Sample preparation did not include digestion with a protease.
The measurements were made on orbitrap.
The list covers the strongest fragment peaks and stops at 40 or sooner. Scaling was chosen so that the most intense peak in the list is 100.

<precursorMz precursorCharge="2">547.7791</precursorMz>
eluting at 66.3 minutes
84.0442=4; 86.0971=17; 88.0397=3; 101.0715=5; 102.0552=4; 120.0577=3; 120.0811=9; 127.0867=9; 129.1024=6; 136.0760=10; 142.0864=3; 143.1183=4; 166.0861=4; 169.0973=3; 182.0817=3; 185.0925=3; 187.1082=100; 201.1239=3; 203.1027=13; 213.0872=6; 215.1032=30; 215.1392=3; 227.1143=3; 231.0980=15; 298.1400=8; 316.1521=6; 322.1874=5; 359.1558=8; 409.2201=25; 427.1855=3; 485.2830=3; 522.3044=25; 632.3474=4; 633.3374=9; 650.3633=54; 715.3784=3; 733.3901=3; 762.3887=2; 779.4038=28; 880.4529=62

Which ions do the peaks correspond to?
84.0442	imm(E-H2O)
86.0971	imm(L/I)
88.0397	a1+
101.0715	imm(Q)
102.0552	imm(E)
120.0811	imm(F)
166.0861	y1+
187.1082	a2+
201.1239	int VT
203.1027	int TE-CO
213.0872	int TE-H2O
215.1032	b2+
231.0980	int TE
298.1400	b3-H2O+
316.1521	b3+
322.1874	y2+
359.1558	int TEQ
409.2201	y3+
427.1855	b4-H2O+
485.2830	int QISR
522.3044	y4+
632.3474	y5-H2O+
633.3374	y5-NH3+
650.3633	y5+
779.4038	y6+
880.4529	y7+

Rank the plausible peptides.
1) DVTEQISRF (prob. 99%)

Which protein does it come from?
TATA box-binding protein-associated factor RNA polymerase I subunit C (TAF1C, Q15572), residues 102 to 110.